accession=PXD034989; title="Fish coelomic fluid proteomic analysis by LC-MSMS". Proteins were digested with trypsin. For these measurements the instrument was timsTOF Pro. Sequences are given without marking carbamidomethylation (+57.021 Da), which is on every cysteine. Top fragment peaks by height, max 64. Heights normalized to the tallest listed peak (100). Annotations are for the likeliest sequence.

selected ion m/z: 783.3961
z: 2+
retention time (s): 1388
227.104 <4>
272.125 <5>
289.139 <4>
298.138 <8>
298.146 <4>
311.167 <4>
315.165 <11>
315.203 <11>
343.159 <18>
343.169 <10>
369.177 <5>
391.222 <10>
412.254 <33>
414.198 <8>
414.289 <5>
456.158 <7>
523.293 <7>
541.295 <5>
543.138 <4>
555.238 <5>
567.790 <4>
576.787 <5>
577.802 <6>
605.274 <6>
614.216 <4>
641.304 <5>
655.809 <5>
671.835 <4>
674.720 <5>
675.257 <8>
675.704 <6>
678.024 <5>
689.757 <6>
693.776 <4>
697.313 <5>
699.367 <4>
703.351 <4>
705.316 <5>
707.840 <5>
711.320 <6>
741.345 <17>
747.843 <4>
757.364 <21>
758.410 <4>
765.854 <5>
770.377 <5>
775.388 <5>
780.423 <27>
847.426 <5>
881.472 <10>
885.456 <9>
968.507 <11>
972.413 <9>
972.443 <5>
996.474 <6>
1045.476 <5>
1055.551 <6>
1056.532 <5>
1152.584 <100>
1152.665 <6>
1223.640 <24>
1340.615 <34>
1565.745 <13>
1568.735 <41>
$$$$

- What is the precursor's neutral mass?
  Applying (m/z − 1.00728) × 2 yields 1564.778 Da.

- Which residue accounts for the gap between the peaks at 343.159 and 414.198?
  The difference is 71.039, which corresponds to alanine (A), residue mass 71.037.

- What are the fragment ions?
  227.104 → internal-EP
272.125 → b3
298.138 → internal-AEP
315.165 → a4
315.203 → y3
343.159 → b4
369.177 → internal-PAAE
412.254 → y4
414.198 → b5
523.293 → y5-H2O
541.295 → y5
567.790 → y12-H2O^2
780.423 → y8
881.472 → y9
968.507 → y10
1055.551 → y11
1152.584 → y12
1223.640 → y13

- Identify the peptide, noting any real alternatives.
  EAAAAPSSTPAAEPPAK
Certainty: almost certain
Lower-ranked matches: n/a